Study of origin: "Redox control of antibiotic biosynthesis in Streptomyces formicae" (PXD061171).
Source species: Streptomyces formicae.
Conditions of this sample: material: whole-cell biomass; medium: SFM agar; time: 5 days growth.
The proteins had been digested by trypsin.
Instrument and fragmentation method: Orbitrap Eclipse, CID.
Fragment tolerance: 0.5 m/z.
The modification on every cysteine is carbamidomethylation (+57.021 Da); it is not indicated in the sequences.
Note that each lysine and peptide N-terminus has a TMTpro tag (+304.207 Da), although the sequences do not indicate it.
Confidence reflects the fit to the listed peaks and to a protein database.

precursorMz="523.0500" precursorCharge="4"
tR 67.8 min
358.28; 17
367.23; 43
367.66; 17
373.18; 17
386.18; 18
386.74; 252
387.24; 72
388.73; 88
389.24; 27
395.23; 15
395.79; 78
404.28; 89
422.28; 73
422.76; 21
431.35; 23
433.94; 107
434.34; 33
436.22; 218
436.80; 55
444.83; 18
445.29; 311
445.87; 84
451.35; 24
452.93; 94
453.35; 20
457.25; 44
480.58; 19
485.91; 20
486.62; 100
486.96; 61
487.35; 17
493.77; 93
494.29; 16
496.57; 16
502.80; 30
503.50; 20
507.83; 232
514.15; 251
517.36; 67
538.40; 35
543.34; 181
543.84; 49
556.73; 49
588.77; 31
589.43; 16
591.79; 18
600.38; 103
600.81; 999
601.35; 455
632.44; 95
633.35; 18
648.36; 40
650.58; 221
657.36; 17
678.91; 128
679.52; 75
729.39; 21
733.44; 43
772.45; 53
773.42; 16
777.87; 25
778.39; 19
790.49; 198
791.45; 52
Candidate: VLDTGVDATHPDLK [very strong, 99%]
PTMs: only the fixed ones | Molecular formula: C80[13C]14H155N19[15N]4O29 | Calculated monoisotopic mass: 2088.1712 Da | Precursor mass error: -0.2 ppm | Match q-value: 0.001 | Precursor neutral mass: 2088.171 Da | Peptide ends: one end was not made by the enzyme
Peak annotations:
- y1, 451.35
- y3, 679.52
- y4++, 388.73
- y6++, 507.83
- y7++, 543.34
- y8++, 600.81
- y9++, 650.58
- y9+++, 433.94
- y10++, 678.91
- y11++, 729.39
- b1, 404.28
- b2, 517.36
- b3, 632.44
- b4, 733.44
- b5, 790.49
- b6++, 445.29
- b7++, 502.80
- b8++, 538.40
- y1-NH3, 434.34
- b5-H2O, 772.45
- b7-H2O++, 493.77
- b3 isotope, 633.35
- b5-H2O isotope, 773.42
- b5 isotope, 791.45